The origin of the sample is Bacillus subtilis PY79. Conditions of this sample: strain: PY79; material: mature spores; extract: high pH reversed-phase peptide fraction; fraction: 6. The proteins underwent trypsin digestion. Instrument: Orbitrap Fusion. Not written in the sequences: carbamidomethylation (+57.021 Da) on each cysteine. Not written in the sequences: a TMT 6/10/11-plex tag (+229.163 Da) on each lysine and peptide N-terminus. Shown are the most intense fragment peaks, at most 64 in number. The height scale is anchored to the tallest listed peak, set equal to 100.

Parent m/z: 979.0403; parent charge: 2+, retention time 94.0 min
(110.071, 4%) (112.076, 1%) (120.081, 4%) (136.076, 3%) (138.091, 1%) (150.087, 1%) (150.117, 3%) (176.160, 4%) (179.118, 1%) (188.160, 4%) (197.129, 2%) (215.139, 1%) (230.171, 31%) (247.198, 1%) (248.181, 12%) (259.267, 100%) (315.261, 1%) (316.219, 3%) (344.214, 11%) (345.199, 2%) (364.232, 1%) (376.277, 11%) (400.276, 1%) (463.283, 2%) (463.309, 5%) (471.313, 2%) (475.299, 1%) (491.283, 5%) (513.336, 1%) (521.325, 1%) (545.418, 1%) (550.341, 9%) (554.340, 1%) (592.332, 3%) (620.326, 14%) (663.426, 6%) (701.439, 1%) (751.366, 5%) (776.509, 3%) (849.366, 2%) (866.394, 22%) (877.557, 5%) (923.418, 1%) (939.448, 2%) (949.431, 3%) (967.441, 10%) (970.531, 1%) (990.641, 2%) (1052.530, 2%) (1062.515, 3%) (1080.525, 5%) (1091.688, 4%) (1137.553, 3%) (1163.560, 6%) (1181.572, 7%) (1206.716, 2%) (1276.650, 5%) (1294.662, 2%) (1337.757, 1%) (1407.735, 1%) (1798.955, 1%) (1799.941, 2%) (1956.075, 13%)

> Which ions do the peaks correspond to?
376.277 -> y1 +K, 463.309 -> y2 +S, 550.341 -> y3 +S, 663.426 -> y4 +L, 776.509 -> y5 +L, 877.557 -> y6 +T, 990.641 -> y7 +L, 1091.688 -> y8 +T, 1206.716 -> y9 +D, 1337.757 -> y10 +M, 344.214 -> b1 +N, 491.283 -> b2 +F, 620.326 -> b3 +E, 751.366 -> b4 +M, 866.394 -> b5 +D, 967.441 -> b6 +T, 1080.525 -> b7 +L, 1181.572 -> b8 +T, 1294.662 -> b9 +L, 1407.735 -> b10 +L, 849.366 -> b5-NH3, 949.431 -> b6-H2O, 1062.515 -> b7-H2O, 1163.560 -> b8-H2O, 1276.650 -> b9-H2O, 316.219 -> a1, 463.283 -> a2, 592.332 -> a3, 939.448 -> a6, 1052.530 -> a7, 970.531 -> precursor-NH3++, 197.129 -> int TL-H2O, 215.139 -> int TL, 120.081 -> immonium F, 230.171 -> tag ion

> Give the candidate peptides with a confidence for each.
NFEMDTLTLLSSK (prob. 0.99)

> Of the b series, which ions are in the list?
b1, b2, b3, b4, b5, b6, b7, b8, b9 and b10.

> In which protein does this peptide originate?
Aspartate-semialdehyde dehydrogenase (asd, Q04797), residues 28 to 40.

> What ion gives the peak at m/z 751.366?
The ion observed at m/z 751.366 is b4. It represents the first 4 residues (NFEM), charge 1+.